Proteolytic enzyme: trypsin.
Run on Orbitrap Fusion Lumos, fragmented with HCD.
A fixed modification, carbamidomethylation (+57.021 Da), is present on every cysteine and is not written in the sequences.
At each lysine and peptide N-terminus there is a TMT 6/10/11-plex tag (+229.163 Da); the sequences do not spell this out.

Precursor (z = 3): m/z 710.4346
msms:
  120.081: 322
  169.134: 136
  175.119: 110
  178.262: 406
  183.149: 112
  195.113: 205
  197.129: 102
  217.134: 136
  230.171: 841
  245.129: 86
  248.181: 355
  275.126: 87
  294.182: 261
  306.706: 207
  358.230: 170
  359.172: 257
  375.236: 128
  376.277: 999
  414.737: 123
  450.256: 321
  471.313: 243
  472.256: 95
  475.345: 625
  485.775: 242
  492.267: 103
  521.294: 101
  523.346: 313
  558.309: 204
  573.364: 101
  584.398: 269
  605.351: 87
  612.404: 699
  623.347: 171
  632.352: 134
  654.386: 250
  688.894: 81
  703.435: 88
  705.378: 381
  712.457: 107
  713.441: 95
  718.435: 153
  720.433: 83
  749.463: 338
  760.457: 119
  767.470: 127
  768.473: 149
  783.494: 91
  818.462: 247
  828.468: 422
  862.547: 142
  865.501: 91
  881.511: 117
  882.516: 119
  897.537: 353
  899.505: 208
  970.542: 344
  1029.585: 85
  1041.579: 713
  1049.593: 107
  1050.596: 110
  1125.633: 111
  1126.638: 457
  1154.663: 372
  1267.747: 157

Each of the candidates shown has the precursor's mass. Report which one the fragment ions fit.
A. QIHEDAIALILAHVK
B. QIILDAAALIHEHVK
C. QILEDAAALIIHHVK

Selected: C, QILEDAAALIIHHVK. Matching b and y ions: 6 for A, 7 for B and 17 for C.

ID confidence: firm, 99%
Peak assignments: 230.17 cleaved tag, 275.13 int. HH, 306.71 y3^2+, 358.23 b1, 375.24 y4^2+, 376.28 y1, 471.31 b2, 475.35 y2, 584.40 b3, 612.40 y3, 713.44 b4, 749.46 y4, 828.47 b5, 862.55 y5, 899.51 b6, 970.54 b7, 1041.58 b8, 1154.66 b9, 1267.75 b10